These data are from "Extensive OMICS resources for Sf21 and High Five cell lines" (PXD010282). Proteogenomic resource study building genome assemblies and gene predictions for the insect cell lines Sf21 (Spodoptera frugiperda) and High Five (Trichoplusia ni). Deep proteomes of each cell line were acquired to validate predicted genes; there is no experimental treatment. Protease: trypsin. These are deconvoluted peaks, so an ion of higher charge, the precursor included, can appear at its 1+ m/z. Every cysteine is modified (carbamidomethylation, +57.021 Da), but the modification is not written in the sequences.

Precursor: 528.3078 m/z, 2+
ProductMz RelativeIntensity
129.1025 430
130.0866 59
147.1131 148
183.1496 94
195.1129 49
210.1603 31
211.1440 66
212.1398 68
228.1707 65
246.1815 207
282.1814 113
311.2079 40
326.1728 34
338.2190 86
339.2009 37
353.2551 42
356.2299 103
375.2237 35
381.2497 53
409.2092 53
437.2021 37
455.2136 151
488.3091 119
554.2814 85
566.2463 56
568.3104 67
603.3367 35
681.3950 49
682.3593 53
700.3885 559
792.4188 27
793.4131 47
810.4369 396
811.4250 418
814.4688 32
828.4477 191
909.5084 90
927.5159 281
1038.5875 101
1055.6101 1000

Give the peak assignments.
y1+: 147.11
y2+: 246.18
y3+: 375.22
y4+: 488.31
y5+: 603.34
y6+: 700.39
y7+: 828.45
y8+: 927.52
b2+: 228.17
b3+: 356.23
b5+: 568.31
b6+: 681.40
b7+: 810.44
b8+: 909.51
y1-H2O+: 129.10
y1-NH3+: 130.09
y7-NH3+: 811.43
b2-H2O+: 210.16
b2-NH3+: 211.14
b3-H2O+: 338.22
b3-NH3+: 339.20
b7-H2O+: 792.42
b7-NH3+: 793.41
precursor+: 1055.61
int PDL: 326.17
int PDLE: 455.21
int PDLEV: 554.28

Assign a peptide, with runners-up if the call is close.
{"KVQPDLEVK": "99%"}

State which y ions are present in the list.
y1, y2, y3, y4, y5, y6, y7 and y8.

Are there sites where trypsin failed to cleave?
The count is 1, after K1.

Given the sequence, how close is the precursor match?
The calculated m/z equals 528.3084; accordingly, the error equals -1.1 ppm.